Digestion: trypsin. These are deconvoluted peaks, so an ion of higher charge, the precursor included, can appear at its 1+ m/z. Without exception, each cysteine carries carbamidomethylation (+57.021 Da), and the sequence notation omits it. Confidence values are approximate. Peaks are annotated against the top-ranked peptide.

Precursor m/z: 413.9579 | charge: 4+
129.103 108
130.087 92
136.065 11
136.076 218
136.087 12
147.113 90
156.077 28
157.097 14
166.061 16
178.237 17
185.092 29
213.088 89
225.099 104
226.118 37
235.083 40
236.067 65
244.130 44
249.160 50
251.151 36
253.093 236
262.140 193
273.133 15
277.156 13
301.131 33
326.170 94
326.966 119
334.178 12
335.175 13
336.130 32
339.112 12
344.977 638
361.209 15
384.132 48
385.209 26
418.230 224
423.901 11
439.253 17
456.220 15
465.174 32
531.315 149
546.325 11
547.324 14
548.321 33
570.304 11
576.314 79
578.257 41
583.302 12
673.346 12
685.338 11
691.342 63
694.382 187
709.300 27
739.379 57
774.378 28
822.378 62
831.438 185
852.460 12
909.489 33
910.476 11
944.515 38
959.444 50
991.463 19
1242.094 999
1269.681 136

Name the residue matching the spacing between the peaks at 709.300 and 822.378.
Observed difference: 113.078. Matching residue: leucine or isoleucine (L/I). Residue mass: 113.084.

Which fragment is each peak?
147.11 [y(1) +K], 262.14 [y(2) +D], 361.21 [y(3) +V], 418.23 [y(4) +G], 531.32 [y(5) +I], 694.38 [y(6) +Y], 831.44 [y(7) +H], 944.52 [y(8) +L], 1269.68 [y(11) +PDI], 423.90 [y(11)+++], 384.13 [b(3) +MDH], 709.30 [b(6) +PDI], 822.38 [b(7) +L], 959.44 [b(8) +H], 129.10 [y(1)-H2O], 130.09 [y(1)-NH3], 244.13 [y(2)-H2O], 326.17 [int. PDI], 334.18 [int. YIG], 385.21 [int. IGVD], 439.25 [int. PDIL], 465.17 [int. DHPD], 576.31 [int. PDILH], 739.38 [int. PDILHY], 136.08 [imm(Y)]

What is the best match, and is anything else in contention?
MDHPDILHYIGVDK, probability 99%

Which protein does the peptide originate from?
Serine/threonine-protein kinase receptor (LOC118269523, A0A2H1VND3, Spodoptera frugiperda), residues 290 to 303; number of other genes with the same peptide: 1.